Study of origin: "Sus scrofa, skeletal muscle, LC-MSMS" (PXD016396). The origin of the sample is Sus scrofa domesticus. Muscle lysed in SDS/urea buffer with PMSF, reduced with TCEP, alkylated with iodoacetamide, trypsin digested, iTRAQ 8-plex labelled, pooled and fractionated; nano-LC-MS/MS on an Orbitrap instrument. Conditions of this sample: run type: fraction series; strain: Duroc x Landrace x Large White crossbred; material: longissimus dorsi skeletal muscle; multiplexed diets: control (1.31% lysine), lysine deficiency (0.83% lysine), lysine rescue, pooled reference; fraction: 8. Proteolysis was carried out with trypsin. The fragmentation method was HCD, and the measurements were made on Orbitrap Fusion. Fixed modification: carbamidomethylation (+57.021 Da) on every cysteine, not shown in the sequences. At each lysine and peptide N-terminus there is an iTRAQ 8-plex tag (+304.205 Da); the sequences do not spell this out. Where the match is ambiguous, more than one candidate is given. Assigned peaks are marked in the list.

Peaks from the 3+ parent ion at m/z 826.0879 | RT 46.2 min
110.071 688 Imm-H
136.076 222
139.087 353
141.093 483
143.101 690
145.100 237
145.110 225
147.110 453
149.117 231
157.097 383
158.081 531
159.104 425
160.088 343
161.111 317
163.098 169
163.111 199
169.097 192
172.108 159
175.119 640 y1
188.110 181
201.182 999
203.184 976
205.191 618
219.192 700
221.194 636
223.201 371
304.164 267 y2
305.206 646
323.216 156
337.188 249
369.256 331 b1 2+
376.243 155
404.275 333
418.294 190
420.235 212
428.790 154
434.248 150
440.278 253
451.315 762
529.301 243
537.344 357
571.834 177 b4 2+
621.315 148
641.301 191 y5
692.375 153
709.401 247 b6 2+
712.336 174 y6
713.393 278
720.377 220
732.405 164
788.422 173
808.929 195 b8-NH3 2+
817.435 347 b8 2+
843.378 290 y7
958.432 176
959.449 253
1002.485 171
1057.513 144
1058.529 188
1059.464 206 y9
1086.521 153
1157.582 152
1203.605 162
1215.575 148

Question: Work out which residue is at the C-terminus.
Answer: Arginine, symbol R.

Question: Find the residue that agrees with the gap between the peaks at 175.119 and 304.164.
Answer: Here the gap is 129.045, a match for glutamate (E) with its residue mass of 129.043.

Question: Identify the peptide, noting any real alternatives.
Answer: KFEEFQTDMAAHEER (confidence 0.99)

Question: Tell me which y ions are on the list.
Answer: y1, y2, y5, y6, y7 and y9.

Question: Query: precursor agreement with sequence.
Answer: The calculated m/z comes out at 826.0844, for an error of +4.2 ppm.

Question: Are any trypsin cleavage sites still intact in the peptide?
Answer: 1 missed, following K1.